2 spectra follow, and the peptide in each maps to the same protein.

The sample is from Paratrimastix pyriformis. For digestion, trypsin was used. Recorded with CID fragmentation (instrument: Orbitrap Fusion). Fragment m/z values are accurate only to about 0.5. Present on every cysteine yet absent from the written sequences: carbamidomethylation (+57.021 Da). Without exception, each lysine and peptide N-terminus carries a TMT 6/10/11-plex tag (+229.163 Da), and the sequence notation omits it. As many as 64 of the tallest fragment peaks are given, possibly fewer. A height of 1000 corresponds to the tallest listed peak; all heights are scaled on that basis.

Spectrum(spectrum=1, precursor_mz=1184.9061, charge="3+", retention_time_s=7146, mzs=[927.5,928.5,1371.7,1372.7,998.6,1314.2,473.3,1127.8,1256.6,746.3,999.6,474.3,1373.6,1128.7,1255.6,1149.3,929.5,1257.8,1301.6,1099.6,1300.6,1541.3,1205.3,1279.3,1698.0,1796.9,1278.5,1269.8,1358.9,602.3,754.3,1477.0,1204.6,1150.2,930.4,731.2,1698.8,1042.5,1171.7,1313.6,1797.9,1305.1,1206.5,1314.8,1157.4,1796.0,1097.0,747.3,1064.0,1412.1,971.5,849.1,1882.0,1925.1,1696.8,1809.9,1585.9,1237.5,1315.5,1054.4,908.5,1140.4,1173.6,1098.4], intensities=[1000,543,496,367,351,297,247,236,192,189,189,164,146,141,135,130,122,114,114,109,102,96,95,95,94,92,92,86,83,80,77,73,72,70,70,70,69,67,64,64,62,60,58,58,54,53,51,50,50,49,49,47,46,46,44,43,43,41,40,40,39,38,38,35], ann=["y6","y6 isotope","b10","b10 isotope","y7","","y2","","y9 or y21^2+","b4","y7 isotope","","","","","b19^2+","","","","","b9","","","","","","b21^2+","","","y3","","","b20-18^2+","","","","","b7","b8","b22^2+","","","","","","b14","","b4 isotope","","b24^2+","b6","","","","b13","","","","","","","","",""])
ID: EEEEPQAEEAPEVVEEAATEEAPVEEPK (confidence 99%)

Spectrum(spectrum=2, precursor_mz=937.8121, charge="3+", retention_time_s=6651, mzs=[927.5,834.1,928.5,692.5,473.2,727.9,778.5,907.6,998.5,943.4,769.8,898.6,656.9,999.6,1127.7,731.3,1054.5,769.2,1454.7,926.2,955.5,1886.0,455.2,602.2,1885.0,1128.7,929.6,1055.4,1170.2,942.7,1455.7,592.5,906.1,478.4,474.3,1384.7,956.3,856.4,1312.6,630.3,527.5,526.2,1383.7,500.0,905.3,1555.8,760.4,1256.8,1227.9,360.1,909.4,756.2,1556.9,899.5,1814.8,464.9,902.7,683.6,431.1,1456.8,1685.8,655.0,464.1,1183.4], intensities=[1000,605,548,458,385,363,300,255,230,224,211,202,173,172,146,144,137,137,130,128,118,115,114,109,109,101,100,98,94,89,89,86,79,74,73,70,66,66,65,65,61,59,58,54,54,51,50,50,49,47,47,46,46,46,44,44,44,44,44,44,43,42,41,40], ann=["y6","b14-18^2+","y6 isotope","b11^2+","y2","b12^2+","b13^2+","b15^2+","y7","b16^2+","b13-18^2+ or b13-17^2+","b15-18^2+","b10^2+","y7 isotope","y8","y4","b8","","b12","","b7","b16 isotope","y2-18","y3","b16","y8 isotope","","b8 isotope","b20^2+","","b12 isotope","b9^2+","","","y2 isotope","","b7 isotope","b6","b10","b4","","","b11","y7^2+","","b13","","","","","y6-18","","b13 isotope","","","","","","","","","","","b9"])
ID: AEEAPEVVEEAATEEAPVEEPK (confidence 99%)

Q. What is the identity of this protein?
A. RNA binding protein (PAPYR_1901, A0ABQ8UYD9).

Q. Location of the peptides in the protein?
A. EEEEPQAEEAPEVVEEAATEEAPVEEPK (20-47), AEEAPEVVEEAATEEAPVEEPK (26-47).

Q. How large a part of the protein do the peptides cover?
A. Sequence coverage is 8% (28 of 358 residues).